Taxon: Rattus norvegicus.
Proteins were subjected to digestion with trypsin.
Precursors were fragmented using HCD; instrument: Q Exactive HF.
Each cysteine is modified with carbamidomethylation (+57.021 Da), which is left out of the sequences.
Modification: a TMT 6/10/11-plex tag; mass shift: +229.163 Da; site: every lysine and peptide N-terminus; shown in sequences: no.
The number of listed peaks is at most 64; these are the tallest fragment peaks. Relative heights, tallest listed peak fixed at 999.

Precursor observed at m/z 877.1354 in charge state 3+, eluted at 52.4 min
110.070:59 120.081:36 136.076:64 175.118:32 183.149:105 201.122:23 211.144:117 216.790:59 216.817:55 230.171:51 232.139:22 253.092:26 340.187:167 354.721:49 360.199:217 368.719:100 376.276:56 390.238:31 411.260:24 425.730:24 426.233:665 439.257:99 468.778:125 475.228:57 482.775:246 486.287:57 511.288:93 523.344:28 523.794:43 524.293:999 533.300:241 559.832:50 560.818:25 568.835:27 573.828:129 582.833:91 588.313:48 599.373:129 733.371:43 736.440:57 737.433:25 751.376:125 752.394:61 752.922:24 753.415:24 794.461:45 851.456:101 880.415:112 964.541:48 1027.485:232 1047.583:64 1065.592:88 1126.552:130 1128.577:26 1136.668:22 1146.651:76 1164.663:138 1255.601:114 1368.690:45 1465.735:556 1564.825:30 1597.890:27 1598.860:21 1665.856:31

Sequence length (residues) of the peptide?
It has 20 residues.

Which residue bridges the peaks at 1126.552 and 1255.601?
The distance between the peaks is 129.049, which fits the residue mass of glutamate (E), 129.043.

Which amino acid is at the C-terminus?
Residue: arginine (R).

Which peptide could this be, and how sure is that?
QQLHDITVPLEVFEYIDQGR
Certainty: confident, 99%

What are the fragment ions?
y1 at 175.118; y2 at 232.139; y3 at 360.199; y4 at 475.228; y5 at 588.313; y6 at 751.376; y7 at 880.415; y8 at 1027.485; y9 at 1126.552; y10 at 1255.601; y11 at 1368.690; y12 at 1465.735; y12^2 at 733.371; y14 at 1665.856; b2 at 486.287; b3 at 599.373; b4 at 736.440; b4^2 at 368.719; b5 at 851.456; b5^2 at 426.233; b6 at 964.541; b6^2 at 482.775; b7 at 1065.592; b7^2 at 533.300; b8 at 1164.663; b8^2 at 582.833; b7-H2O at 1047.583; b7-H2O^2 at 524.293; b8-H2O at 1146.651; b8-H2O^2 at 573.828; a8 at 1136.668; int(PL-CO) at 183.149; int(TV) at 201.122; int(PL) at 211.144; int(HD) at 253.092; int(PLE) at 340.187; int(ITVP) at 411.260; int(VPLE) at 439.257; H immonium at 110.070; F immonium at 120.081; Y immonium at 136.076; tag ion at 230.171